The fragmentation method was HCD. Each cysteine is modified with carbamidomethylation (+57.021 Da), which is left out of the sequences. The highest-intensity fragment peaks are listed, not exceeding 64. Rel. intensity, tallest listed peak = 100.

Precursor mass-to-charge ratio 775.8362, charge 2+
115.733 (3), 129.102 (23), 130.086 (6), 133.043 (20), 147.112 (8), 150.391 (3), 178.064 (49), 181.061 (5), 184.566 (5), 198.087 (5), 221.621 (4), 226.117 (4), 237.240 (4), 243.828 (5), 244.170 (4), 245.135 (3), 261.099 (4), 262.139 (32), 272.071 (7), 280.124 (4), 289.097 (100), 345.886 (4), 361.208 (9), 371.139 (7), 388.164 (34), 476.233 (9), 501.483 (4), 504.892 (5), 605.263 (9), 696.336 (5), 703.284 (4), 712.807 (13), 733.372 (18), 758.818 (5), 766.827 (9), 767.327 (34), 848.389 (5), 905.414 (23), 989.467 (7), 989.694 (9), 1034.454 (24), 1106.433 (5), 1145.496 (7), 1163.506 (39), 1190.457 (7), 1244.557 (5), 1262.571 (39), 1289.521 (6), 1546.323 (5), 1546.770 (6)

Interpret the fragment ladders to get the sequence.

A neutral mass of 1549.658 Da follows from the precursor at m/z 775.8362 with charge 2+.

The y ladder begins at 19.018 (water plus a proton) and is read from the C-terminus:
y1 147.112: +128.094 = K
y2 262.139: +115.027 = D
y3 361.208: +99.069 = V
y4 476.233: +115.025 = D
y6 733.372: +257.139 = maybe E + K, or R + T; order not shown
y7 848.389: +115.017 = D
y8 905.414: +57.025 = G
y9 1034.454: +129.040 = E
y10 1163.506: +129.052 = E
y11 1262.571: +99.065 = V
From the last y ion to the intact peptide (MH+): 288.09 = maybe C(+57.02) + Q; order not shown

b series | from N-terminus | start H+ (1.007):
b2 289.097: +288.090 = maybe C(+57.02) + Q; order not shown
b3 388.164: +99.067 = V
b ion 1190.457: +802.293 = residues not identified by this step
b ion 1289.521: +99.064 = V
Remaining mass between the last b ion and MH+ - H2O: 243.13 = maybe D + K, or R + S; order not shown

Sequence with mass gaps: <288.090>VEEGD<257.139>DVDK.

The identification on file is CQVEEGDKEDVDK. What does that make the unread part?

C(+57.02)Q accounts for the 288.090 gap (calc. 288.089).
KE accounts for the 257.139 gap (calc. 257.138).
Total: 1549.657 Da calculated, 1549.658 Da from the precursor.

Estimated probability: 99%
Ions assigned:
129.102 → y1-H2O
130.086 → y1-NH3
133.043 → a1
147.112 → y1
261.099 → a2
262.139 → y2
272.071 → b2-NH3
289.097 → b2
361.208 → y3
371.139 → b3-NH3
388.164 → b3
476.233 → y4
733.372 → y6
766.827 → prec-H2O^2+
767.327 → prec-NH3^2+
848.389 → y7
905.414 → y8
1034.454 → y9
1145.496 → y10-H2O
1163.506 → y10
1190.457 → b10
1244.557 → y11-H2O
1262.571 → y11
1289.521 → b11